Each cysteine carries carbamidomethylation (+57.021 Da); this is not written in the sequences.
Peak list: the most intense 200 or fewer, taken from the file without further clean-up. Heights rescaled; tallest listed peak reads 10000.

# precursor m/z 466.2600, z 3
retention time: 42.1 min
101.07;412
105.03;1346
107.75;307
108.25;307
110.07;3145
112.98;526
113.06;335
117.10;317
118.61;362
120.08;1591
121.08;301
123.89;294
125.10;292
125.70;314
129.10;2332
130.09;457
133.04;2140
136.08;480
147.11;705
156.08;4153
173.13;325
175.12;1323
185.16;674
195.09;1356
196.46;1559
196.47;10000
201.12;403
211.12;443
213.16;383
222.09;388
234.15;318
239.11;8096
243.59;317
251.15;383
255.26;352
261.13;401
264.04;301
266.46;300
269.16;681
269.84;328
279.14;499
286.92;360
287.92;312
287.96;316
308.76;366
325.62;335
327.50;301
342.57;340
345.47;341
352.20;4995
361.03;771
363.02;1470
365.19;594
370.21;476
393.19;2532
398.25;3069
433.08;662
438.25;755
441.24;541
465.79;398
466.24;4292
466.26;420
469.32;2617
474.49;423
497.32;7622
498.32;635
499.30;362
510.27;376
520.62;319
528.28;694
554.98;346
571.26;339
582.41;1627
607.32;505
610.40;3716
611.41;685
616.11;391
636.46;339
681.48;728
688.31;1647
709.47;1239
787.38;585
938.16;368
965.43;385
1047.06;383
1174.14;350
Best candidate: RLQVIVCSATLH, probability 90%
Calculated monoisotopic mass: 1395.7657 Da; Error: -5.4 ppm; Share of listed intensity explained: 43%; Backbone bonds with an ion: 9 of 11; Protein: ATP-dependent RNA helicase DDX1 (DDX1, Q92499); Protein positions: 400-411; Taxon: Homo sapiens; Measured neutral mass: 1395.758 Da
Identified fragments:
mz,ion
101.07,Imm-Q
110.07,Imm-H
133.04,Imm-C(cam)
156.08,y1
251.15,y2-18
269.16,y2
352.20,y3-18
370.21,y3
398.25,b3
441.24,y4
466.26,p^3
469.32,a4
497.32,b4
498.32,b4+i
510.27,y5-18
528.28,y5
582.41,a5
610.40,b5
611.41,b5+i
681.48,a6
688.31,y6
709.47,b6
787.38,y7

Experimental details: Source organism: Homo sapiens. Sample details: strain: HEK293; material: cells; fraction: 02. The fragments were produced by HCD.